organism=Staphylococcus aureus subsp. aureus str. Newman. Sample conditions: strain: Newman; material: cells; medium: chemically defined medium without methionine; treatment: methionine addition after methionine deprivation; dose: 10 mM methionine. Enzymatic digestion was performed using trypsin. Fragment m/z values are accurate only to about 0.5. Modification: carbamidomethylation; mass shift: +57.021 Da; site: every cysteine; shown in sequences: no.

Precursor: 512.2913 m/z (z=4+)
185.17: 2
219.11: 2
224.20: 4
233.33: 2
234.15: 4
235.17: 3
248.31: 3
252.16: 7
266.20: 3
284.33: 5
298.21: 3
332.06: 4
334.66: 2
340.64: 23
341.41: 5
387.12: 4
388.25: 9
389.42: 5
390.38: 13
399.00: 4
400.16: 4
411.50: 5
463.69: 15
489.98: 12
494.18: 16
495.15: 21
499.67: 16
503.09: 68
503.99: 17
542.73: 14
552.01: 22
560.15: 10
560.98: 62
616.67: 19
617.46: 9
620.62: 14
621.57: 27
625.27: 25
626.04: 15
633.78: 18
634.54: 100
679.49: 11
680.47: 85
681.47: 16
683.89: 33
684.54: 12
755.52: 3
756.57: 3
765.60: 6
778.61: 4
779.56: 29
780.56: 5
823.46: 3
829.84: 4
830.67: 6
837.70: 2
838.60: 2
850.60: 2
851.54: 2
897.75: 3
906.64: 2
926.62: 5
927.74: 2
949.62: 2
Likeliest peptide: SK[Label:13C(6)15N(2)]K[Label:13C(6)15N(2)]ENTTTTLFVYEK[Label:13C(6)15N(2)]PK[Label:13C(6)15N(2)] (99%)
Calculated mass: 2045.1351 Da
Bonds covered: 8 of 16
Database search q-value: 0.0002
From protein: non-specific protein-tyrosine kinase (capB, A0A0H3K5M2)
Precursor neutral mass: 2045.136 Da
Order taken from the database: S1-K2, K3-T7, T8-L10, P16-K17
Identified fragments: 224.20 (b2), 234.15 (y2-H2O), 252.16 (y2), 340.64 (y5++), 388.25 (y3), 390.38 (y6++), 463.69 (y7++), 552.01 (b10-H2O++), 560.98 (b10++), 621.57 (y10++), 634.54 (b11++), 680.47 (y5), 681.47 (y5 M+1), 683.89 (b12++), 765.60 (b13++), 779.56 (y6 or y13++), 829.84 (b14++), 926.62 (y7), 927.74 (y7 M+1)